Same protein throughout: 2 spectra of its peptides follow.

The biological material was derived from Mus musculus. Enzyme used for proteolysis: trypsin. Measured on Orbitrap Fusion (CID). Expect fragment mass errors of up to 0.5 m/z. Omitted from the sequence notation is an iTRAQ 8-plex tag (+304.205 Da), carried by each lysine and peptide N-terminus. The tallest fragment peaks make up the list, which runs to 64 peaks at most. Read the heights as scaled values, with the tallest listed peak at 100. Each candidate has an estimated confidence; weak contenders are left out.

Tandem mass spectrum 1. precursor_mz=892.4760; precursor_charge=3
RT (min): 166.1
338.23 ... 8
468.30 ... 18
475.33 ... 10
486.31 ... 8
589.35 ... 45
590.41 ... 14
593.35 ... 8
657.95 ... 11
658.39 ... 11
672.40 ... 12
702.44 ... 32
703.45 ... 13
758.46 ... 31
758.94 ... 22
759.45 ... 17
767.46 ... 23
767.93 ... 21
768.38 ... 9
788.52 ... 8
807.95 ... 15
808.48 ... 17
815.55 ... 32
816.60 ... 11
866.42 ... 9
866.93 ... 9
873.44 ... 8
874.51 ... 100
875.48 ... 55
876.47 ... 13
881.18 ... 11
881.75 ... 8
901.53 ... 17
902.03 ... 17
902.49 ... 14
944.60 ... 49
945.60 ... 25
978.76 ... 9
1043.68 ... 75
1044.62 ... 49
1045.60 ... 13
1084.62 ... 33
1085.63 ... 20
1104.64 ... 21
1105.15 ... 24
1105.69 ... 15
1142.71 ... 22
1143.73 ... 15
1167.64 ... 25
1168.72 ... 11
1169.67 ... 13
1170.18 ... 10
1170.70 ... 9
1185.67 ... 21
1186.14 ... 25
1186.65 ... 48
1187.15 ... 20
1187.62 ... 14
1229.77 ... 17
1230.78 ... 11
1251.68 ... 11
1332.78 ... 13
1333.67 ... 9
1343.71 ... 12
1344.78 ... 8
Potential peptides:
1. YGFSDPLTFNSVVELINHYR (90%)
Fragment assignments:
338.23 ... 8 "y2"
468.30 ... 18 "b1"
475.33 ... 10 "y3"
486.31 ... 8 "?"
589.35 ... 45 "y4"
590.41 ... 14 "y4 iso1"
593.35 ... 8 "b8++"
657.95 ... 11 "?"
658.39 ... 11 "?"
672.40 ... 12 "b3 or y11++"
702.44 ... 32 "y5"
703.45 ... 13 "y5 iso1"
758.46 ... 31 "b11-H2O++"
758.94 ... 22 "?"
759.45 ... 17 "?"
767.46 ... 23 "b11++"
767.93 ... 21 "?"
768.38 ... 9 "?"
788.52 ... 8 "?"
807.95 ... 15 "b12-H2O++"
808.48 ... 17 "?"
815.55 ... 32 "y6"
816.60 ... 11 "y6 iso1"
866.42 ... 9 "b13++"
866.93 ... 9 "?"
873.44 ... 8 "?"
874.51 ... 100 "b5"
875.48 ... 55 "b5 iso1"
876.47 ... 13 "?"
881.18 ... 11 "?"
881.75 ... 8 "?"
901.53 ... 17 "y15++"
902.03 ... 17 "?"
902.49 ... 14 "?"
944.60 ... 49 "y7"
945.60 ... 25 "y7 iso1"
978.76 ... 9 "b15-H2O++"
1043.68 ... 75 "y8"
1044.62 ... 49 "y8 iso1"
1045.60 ... 13 "?"
1084.62 ... 33 "b7"
1085.63 ... 20 "b7 iso1"
1104.64 ... 21 "y19++"
1105.15 ... 24 "?"
1105.69 ... 15 "?"
1142.71 ... 22 "y9"
1143.73 ... 15 "y9 iso1"
1167.64 ... 25 "b8-H2O"
1168.72 ... 11 "b8-H2O iso1"
1169.67 ... 13 "b18++"
1170.18 ... 10 "?"
1170.70 ... 9 "?"
1185.67 ... 21 "b8"
1186.14 ... 25 "?"
1186.65 ... 48 "?"
1187.15 ... 20 "?"
1187.62 ... 14 "?"
1229.77 ... 17 "y10"
1230.78 ... 11 "y10 iso1"
1251.68 ... 11 "?"
1332.78 ... 13 "b9"
1333.67 ... 9 "b9 iso1"
1343.71 ... 12 "y11"
1344.78 ... 8 "y11 iso1"

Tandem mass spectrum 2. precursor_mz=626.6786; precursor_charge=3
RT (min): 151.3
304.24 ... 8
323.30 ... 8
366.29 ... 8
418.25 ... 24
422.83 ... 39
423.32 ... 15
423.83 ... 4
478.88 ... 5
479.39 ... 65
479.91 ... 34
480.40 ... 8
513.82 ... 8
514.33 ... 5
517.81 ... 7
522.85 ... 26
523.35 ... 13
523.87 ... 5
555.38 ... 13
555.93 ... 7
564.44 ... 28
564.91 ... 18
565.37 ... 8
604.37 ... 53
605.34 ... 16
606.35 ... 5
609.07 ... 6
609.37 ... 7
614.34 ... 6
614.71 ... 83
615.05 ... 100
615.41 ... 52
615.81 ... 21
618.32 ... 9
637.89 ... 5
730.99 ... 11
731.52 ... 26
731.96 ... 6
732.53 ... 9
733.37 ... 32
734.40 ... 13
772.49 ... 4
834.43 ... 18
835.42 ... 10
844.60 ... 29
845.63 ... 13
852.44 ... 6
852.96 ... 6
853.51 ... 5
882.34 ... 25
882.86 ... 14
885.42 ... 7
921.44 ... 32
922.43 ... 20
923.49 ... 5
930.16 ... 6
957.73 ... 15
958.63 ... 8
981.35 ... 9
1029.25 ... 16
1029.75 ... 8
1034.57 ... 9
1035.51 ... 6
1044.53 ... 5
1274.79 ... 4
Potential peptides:
1. AIEILISTEWNER (99%)
Fragment assignments:
304.24 ... 8 "y2"
323.30 ... 8 "?"
366.29 ... 8 "?"
418.25 ... 24 "y3"
422.83 ... 39 "b5++"
423.32 ... 15 "?"
423.83 ... 4 "?"
478.88 ... 5 "?"
479.39 ... 65 "b6++"
479.91 ... 34 "?"
480.40 ... 8 "?"
513.82 ... 8 "b7-H2O++"
514.33 ... 5 "?"
517.81 ... 7 "y8++"
522.85 ... 26 "b7++"
523.35 ... 13 "?"
523.87 ... 5 "?"
555.38 ... 13 "?"
555.93 ... 7 "?"
564.44 ... 28 "b8-H2O++"
564.91 ... 18 "?"
565.37 ... 8 "?"
604.37 ... 53 "y4"
605.34 ... 16 "y4 iso1"
606.35 ... 5 "?"
609.07 ... 6 "?"
609.37 ... 7 "?"
614.34 ... 6 "?"
614.71 ... 83 "?"
615.05 ... 100 "?"
615.41 ... 52 "?"
615.81 ... 21 "?"
618.32 ... 9 "b3"
637.89 ... 5 "b9++"
730.99 ... 11 "b10++"
731.52 ... 26 "b4"
731.96 ... 6 "?"
732.53 ... 9 "?"
733.37 ... 32 "y5"
734.40 ... 13 "y5 iso1"
772.49 ... 4 "?"
834.43 ... 18 "y6"
835.42 ... 10 "y6 iso1"
844.60 ... 29 "b5"
845.63 ... 13 "b5 iso1"
852.44 ... 6 "b12++"
852.96 ... 6 "?"
853.51 ... 5 "?"
882.34 ... 25 "?"
882.86 ... 14 "?"
885.42 ... 7 "?"
921.44 ... 32 "y7"
922.43 ... 20 "y7 iso1"
923.49 ... 5 "?"
930.16 ... 6 "?"
957.73 ... 15 "b6"
958.63 ... 8 "b6 iso1"
981.35 ... 9 "?"
1029.25 ... 16 "?"
1029.75 ... 8 "?"
1034.57 ... 9 "y8"
1035.51 ... 6 "y8 iso1"
1044.53 ... 5 "?"
1274.79 ... 4 "b9"

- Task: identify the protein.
  Phosphatidylinositol 3-kinase regulatory subunit alpha (Pik3r1, P26450).

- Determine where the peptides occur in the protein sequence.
  AIEILISTEWNER (289-301), YGFSDPLTFNSVVELINHYR (390-409).

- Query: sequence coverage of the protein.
  Sequence coverage is 5% (33 of 724 residues).